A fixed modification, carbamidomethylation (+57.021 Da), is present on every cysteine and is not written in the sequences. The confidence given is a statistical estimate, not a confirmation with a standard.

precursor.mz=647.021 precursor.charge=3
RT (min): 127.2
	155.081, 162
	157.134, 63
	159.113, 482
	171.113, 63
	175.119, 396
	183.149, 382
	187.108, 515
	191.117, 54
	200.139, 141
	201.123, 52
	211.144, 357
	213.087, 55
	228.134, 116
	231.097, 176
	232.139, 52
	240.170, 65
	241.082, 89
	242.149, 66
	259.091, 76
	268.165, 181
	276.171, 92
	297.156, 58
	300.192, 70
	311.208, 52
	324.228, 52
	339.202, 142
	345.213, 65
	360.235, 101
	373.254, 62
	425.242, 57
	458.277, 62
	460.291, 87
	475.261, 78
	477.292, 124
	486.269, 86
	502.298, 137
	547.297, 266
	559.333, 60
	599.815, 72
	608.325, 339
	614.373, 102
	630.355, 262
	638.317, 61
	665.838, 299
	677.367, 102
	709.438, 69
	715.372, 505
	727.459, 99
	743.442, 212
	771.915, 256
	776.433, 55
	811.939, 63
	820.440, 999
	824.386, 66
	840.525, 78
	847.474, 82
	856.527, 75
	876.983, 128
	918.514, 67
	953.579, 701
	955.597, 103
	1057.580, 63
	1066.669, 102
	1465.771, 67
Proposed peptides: {"SVLPLVDQALASADRLDR": "90%"}
Share of listed intensity explained: 51%
Bond coverage: 8 of 17
Species: Ruegeria pomeroyi
Precursor neutral mass: 1938.041 Da
Residues the ladder does not order: S1-V2, Q8-D14, R15-D17
Fragment annotation: 159.113 [a2]; 175.119 [y1]; 183.149 [internal-LP-CO]; 187.108 [b2]; 211.144 [internal-LP]; 300.192 [b3]; 324.228 [internal-LPL]; 425.242 [internal-PLVD]; 547.297 [y15(3+)]; 559.333 [y4]; 599.815 [y11-NH3(2+)]; 608.325 [y11(2+)]; 665.838 [y12(2+)]; 715.372 [y13(2+)]; 771.915 [y14(2+)]; 820.440 [y15(2+)]; 876.983 [y16(2+)]
Probably co-isolated: EEPGLAFKIPLIQEVVR (3+, m/z 646.71): 259.091 [b2]; 373.254 [y3]; 502.298 [y4]; 630.355 [y5]; 743.442 [y6]; 856.527 [y7]; 953.579 [y8]

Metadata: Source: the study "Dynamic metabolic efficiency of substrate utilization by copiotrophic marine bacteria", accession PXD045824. Organisms in this study: Alteromonas macleodii and Ruegeria pomeroyi DSS-3. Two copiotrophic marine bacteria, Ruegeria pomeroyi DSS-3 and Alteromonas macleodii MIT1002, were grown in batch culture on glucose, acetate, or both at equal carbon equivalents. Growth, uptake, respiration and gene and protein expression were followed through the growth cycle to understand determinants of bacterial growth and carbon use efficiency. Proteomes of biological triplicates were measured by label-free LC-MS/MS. Recorded for this sample: strain: DSS-3; material: cells; medium: glucose + acetate. Proteolysis: trypsin. Instrument of acquisition: Orbitrap Fusion.